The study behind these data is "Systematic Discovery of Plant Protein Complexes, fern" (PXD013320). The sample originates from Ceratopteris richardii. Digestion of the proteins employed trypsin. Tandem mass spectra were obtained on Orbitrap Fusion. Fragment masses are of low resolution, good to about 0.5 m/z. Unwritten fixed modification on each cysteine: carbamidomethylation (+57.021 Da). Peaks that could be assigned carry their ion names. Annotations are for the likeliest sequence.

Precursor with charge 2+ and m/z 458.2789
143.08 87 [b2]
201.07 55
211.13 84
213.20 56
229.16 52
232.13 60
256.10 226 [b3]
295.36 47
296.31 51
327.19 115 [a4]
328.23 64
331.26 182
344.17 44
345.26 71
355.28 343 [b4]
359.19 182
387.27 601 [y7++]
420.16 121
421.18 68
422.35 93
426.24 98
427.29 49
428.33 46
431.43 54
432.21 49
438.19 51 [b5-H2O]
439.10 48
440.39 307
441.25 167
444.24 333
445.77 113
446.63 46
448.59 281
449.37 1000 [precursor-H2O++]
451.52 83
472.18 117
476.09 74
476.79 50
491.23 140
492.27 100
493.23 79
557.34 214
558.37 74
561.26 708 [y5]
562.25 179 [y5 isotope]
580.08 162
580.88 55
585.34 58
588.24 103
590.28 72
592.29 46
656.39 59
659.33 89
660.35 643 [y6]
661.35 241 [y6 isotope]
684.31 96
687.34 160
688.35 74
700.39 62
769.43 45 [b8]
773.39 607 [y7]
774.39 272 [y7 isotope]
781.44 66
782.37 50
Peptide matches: {"AALVTAIEK": 0.65, "AALESLALK": 0.05}